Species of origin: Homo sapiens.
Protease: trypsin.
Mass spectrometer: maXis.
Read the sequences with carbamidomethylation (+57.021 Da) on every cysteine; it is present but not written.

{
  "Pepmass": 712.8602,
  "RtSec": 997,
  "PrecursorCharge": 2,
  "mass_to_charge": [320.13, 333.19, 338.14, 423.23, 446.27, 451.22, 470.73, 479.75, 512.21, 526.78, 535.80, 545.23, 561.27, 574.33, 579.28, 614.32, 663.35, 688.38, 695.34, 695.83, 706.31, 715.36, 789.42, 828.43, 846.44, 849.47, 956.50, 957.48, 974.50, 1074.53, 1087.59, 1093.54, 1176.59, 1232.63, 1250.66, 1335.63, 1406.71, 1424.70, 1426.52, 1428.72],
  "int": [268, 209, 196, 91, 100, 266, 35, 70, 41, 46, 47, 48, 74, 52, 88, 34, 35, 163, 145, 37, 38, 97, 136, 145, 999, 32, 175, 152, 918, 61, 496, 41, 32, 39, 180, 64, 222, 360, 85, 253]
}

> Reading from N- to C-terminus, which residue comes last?
Arginine, R.

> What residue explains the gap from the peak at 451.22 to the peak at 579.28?
Gap: 128.06 | Match: glutamine (Q) | Residue mass: 128.06

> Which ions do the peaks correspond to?
320.13 b3-H2O | 333.19 y3 | 338.14 b3 | 423.23 a4 | 446.27 y4 | 451.22 b4 | 561.27 b5-H2O | 574.33 y5 | 579.28 b5 | 688.38 y6 | 789.42 y7 | 828.43 y8-H2O | 846.44 y8 | 956.50 y9-H2O | 957.48 y9-NH3 | 974.50 y9 | 1074.53 b10-H2O | 1087.59 y10 | 1232.63 y11-H2O | 1250.66 y11

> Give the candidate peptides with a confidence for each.
1. SSYLQGTNQITGR (0.99)

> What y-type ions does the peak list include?
y3, y4, y5, y6, y7, y8, y9, y10 and y11.

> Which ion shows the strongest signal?
The peak at m/z 846.44 belongs to y8, i.e. the last 8 residues (GTNQITGR), charge 1+.

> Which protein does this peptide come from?
Apolipoprotein B-100 (APOB, P04114), residues 1524 to 1536.